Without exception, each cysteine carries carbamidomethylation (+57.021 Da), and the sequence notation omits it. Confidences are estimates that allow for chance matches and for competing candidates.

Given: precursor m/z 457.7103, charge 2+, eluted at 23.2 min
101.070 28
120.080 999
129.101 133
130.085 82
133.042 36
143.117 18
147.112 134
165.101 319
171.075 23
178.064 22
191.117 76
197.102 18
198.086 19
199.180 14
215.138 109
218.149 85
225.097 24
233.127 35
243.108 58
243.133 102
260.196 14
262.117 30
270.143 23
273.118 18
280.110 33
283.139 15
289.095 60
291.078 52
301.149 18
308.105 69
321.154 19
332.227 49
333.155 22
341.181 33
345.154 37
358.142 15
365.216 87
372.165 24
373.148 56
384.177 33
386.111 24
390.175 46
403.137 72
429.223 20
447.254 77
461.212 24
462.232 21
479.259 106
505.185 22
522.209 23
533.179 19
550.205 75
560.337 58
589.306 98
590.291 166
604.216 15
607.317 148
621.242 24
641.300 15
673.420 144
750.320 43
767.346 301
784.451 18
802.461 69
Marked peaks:
147.112,y_1+ +K
218.149,y_2+ +A
365.216,y_3+ +F
479.259,y_4+ +N
607.317,y_5+ +Q
767.346,y_6+ +C
384.177,y_6++
308.105,b_2+ +FC
550.205,b_4+ +QN
129.101,y_1-H2O+
130.085,y_1-NH3+
462.232,y_4-NH3+
590.291,y_5-NH3+
750.320,y_6-NH3+
533.179,b_4-NH3+
280.110,a_2+
522.209,a_4+
243.108,int. QN
262.117,int. NF
289.095,int. CQ
333.155,int. NFA
390.175,int. QNF
403.137,int. CQN
461.212,int. QNFA
101.070,Imm-Q
120.080,Imm-F
133.042,Imm-C(cam)
Candidate: FCQNFAK - 99%
Formula: C41H59N11O11S | Mass error: -6.1 ppm | Intensity explained: 63% | Backbone bonds with an ion: 6 of 6 | Protein match: Nucleoid-associated protein (Fjoh_4924, A5FA46) | Protein positions: 216-222 | Neutral mass: 913.406 Da | Residues the ladder does not order: none
Probably mixed in: IEIIDGKK (2+, m/z 458.28): b_2+ 243.133, y_3+ 332.227, y_4+ 447.254, y_5+ 560.337, y_6+ 673.420, y_7+ 802.461

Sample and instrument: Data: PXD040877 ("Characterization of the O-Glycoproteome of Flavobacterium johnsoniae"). The sample comes from Flavobacterium johnsoniae UW101. Recorded for this sample: strain: UW101; material: soluble fraction; extract: SDS-PAGE gel bands, trypsin digest. Protein cleavage by trypsin. Acquired on Orbitrap Fusion Lumos.